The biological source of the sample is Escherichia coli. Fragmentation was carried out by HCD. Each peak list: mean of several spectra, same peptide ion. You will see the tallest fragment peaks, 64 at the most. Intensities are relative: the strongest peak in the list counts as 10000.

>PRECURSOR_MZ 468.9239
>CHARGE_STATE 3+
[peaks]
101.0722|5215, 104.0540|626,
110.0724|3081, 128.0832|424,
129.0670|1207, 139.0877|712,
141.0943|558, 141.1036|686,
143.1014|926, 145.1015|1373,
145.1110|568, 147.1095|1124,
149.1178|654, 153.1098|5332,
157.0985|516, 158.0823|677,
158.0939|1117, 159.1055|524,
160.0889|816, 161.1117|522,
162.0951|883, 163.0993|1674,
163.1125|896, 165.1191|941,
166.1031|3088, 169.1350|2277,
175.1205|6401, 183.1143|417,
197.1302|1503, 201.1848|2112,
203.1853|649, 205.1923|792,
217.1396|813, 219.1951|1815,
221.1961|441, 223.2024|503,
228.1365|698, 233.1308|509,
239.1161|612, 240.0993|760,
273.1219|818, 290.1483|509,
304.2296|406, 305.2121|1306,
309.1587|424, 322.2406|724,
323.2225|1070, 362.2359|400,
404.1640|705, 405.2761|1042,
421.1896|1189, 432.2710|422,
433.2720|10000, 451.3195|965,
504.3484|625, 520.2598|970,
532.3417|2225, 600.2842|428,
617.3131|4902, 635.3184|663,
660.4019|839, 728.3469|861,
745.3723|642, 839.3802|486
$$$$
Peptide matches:
1. (+304.21)-QVQQPVMDR	99%
Mods: an iTRAQ 8-plex tag on the N-terminus | Formula: C52[13C]7H101N18[15N]O18S | Matched intensity: 47% | Protein: Cell division protein FtsZ (ftsZ, P0A9A6) | Position in protein: 330-338 | Taxon: Escherichia coli | Order taken from the database: none
Fragment assignments:
mz,ion
433.2720,b1
175.1205,y1
101.0722,immonium Q
617.3131,y5
532.3417,b2
305.2121,cleaved tag
421.1896,y3
158.0939,y1-NH3
405.2761,a1
520.2598,y4
728.3469,y6-NH3
660.4019,b3
273.1219,y2-NH3
404.1640,y3-NH3
745.3723,y6
104.0540,immonium M
504.3484,a2
290.1483,y2
600.2842,y5-NH3
309.1587,y5^2